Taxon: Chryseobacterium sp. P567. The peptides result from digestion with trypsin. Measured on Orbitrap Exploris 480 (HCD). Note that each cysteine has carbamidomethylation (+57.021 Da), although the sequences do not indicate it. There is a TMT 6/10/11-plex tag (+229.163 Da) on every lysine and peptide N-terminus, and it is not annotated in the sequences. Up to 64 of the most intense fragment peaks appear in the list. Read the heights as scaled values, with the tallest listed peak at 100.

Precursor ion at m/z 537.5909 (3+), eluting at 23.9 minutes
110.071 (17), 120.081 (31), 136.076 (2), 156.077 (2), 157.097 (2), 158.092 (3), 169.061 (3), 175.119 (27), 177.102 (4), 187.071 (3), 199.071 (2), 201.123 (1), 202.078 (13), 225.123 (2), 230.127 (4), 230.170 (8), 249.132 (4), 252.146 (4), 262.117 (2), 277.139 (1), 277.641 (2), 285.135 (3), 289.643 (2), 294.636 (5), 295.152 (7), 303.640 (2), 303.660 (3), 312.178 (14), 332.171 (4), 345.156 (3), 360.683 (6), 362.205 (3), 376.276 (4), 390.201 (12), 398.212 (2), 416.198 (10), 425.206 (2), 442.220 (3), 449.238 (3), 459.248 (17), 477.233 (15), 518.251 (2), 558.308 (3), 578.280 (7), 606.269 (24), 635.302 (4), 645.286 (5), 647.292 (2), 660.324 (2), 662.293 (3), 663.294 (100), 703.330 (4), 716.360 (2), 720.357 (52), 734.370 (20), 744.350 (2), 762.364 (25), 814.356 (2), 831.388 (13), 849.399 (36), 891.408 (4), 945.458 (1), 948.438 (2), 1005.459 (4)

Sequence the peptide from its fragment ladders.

The 3+ precursor ion, m/z 537.5909, has neutral mass 1609.751 Da.

y series, reading in from the C-terminus, initial value water plus a proton (19.018):
y1 175.119: +156.101 = R
y2 312.178: +137.059 = H
y3 459.248: +147.070 = F
y 720.357: +261.109 = perhaps F + N (order unknown)
y 849.399: +129.042 = E
Gap from the last y ion to MH+: 761.36 = unidentified residues

Here is the b series, read from the N-terminus and starting from a proton (1.007):
b1 390.201: +389.194 = C(+57.02) with the terminal +229.16
b2 477.233: +87.032 = S
b3 606.269: +129.036 = E
b4 663.294: +57.025 = G
b5 762.364: +99.070 = V
b6 891.408: +129.044 = E
b7 948.438: +57.030 = G
b8 1005.459: +57.021 = G

Joining the ladders at b 1005.459 and y 459.248: 147.06 = F

The peptide CSEGVEGGFFHR is the match, with a theoretical mass of 1609.751 Da.

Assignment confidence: very high
Matched peaks: {"110.071": "immonium H", "120.081": "immonium F", "157.097": "int(GV)", "158.092": "y1-NH3", "169.061": "int(EG-H2O)", "175.119": "y1", "187.071": "int(EG)", "230.127": "y3(2+)", "230.170": "whole tag", "262.117": "int(GGF)", "285.135": "int(FH)", "295.152": "y2-NH3", "303.660": "y4(2+)", "312.178": "y2", "332.171": "y5(2+)", "360.683": "y6(2+)", "362.205": "a1", "390.201": "b1", "416.198": "y7-H2O(2+)", "425.206": "y7(2+)", "442.220": "y3-NH3", "449.238": "a2", "459.248": "y3", "477.233": "b2", "578.280": "a3", "606.269": "b3", "635.302": "a4", "645.286": "b4-H2O", "663.294": "b4", "703.330": "y6-NH3", "720.357": "y6", "734.370": "a5", "744.350": "b5-H2O", "762.364": "b5", "831.388": "y7-H2O", "849.399": "y7", "891.408": "b6", "948.438": "b7", "1005.459": "b8"}